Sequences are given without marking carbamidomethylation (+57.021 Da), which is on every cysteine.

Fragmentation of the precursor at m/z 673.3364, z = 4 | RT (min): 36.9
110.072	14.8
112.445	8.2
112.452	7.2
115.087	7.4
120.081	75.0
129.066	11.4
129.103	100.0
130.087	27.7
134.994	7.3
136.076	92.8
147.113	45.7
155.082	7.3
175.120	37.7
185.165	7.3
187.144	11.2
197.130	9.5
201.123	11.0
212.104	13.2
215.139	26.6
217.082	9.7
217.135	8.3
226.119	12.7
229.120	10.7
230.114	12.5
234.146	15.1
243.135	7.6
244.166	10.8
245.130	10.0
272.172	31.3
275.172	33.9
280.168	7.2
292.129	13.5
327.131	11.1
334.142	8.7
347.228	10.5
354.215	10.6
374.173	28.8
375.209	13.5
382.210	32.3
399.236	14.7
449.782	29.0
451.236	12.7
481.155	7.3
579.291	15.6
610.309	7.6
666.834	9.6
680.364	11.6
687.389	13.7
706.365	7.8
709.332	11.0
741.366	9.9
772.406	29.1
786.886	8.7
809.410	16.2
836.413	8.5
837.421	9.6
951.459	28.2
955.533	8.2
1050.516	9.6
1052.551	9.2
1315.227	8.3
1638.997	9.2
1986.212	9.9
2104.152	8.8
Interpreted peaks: 120.081 [imm. F]; 175.120 [y_1]; 226.119 [y_3^2+]; 374.173 [PFE internal]; 382.210 [b_4-NH3]; 399.236 [b_4]; 451.236 [y_3]; 579.291 [y_4]; 666.834 [y_11^2+]; 772.406 [b_7]; 951.459 [y_7]; 1050.516 [y_8]
Possible sequences:
- KVGNPFELDTQQGPQVDKEQFER isolated at M+1 0.90
Modified residues: none | Theoretical neutral mass: 2688.3144 Da | Explained intensity: 27% | Protein: Aldehyde dehydrogenase X, mitochondrial (ALDH1B1, P30837) | Residues: 347-369 | Species: Homo sapiens | Precursor neutral mass: 2689.316 Da (M+1 peak)

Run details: The specimen is from Homo sapiens. The digesting enzyme was trypsin. Precursors were fragmented using HCD.